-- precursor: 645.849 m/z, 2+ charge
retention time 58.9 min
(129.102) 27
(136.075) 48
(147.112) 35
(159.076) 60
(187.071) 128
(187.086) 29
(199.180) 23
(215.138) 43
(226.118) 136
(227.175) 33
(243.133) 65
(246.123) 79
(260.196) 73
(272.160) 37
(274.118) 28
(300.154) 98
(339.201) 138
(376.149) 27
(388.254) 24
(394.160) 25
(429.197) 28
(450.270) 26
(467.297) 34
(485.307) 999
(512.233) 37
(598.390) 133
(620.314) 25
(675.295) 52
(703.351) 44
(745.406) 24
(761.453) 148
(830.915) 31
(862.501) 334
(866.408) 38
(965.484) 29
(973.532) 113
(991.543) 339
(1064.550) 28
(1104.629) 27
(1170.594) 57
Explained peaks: {"y(1)+ +K": 147.112, "y(2)+ +L": 260.196, "y(3)+ +Q": 388.254, "y(4)+ +P": 485.307, "y(5)+ +I": 598.390, "y(6)+ +Y": 761.453, "y(7)+ +T": 862.501, "y(8)+ +E": 991.543, "y(9)+ +I": 1104.629, "b(2)+ +DA": 187.071, "b(3)+ +I": 300.154, "b(4)+ +E": 429.197, "y(1)-H2O+": 129.102, "y(4)-H2O+": 467.297, "y(8)-H2O+": 973.532, "b(5)-H2O+": 512.233, "b(6)-H2O+": 675.295, "a(2)+": 159.076, "a(3)+": 272.160, "internal IE-CO": 215.138, "internal PQ": 226.118, "internal IE": 243.133, "internal IPQ": 339.201, "internal ETY-H2O": 376.149, "internal ETY": 394.160, "immonium Y": 136.075}
Interpretation: DAIETYIPQLK (prob. 99%)
Formula: C59H95N13O19
Calculated mass: 1289.6867 Da
Matched intensity: 87%
Bond coverage: 9 of 10
Residues the ladder does not order: D1-A2

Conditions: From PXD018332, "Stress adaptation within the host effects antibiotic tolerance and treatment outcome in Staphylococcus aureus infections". The sample was sourced from Staphylococcus aureus. Conditions of this sample: extract: insoluble protein fraction, trypsin digest. Peptides were generated by digestion with trypsin. The instrument used was Q Exactive.